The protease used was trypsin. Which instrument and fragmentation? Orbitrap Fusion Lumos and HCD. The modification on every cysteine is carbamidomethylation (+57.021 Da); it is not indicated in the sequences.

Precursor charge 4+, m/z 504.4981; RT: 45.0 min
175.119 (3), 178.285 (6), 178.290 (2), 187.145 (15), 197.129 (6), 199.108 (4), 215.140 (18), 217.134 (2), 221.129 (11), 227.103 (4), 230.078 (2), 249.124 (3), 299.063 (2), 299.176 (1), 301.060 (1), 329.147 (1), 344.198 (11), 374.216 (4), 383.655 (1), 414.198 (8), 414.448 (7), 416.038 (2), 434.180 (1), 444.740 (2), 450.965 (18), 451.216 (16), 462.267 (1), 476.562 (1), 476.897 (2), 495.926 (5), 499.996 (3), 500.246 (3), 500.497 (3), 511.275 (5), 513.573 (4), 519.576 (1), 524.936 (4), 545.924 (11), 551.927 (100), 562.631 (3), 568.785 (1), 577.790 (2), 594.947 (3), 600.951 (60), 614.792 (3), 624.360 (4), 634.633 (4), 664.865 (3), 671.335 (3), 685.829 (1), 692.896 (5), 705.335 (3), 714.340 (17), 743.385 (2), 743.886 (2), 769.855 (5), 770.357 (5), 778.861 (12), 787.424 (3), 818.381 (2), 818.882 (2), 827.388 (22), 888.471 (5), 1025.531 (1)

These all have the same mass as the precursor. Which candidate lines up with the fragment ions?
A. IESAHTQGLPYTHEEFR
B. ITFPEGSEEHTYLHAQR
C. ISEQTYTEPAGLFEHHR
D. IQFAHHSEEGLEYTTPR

Select B (ITFPEGSEEHTYLHAQR).

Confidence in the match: high
What each peak is:
y1: 175.119
a2: 187.145
b2-18: 197.129
PE-28 internal: 199.108
b2: 215.140
TF-28 internal: 221.129
PE internal: 227.103
TF internal: 249.124
b3-18: 344.198
y3: 374.216
y14^4: 414.198
y14^4+i: 414.448
y7^2: 444.740
y15^4: 450.965
y15^4+i: 451.216
y12^3: 476.562
y12^3+i: 476.897
p-18^4: 499.996
p-17^4: 500.246
p-17^4+i: 500.497
y4: 511.275
y13^3: 519.576
y14^3: 551.927
y9-18^2: 568.785
y9^2: 577.790
y15^3: 600.951
y5: 624.360
y16^3: 634.633
y11^2: 685.829
y12-18^2: 705.335
y12^2: 714.340
y13-18^2: 769.855
y13-18^2+i: 770.357
y13^2: 778.861
y6: 787.424
y14-18^2: 818.381
y14-17^2: 818.882
y14^2: 827.388
y7: 888.471
y8: 1025.531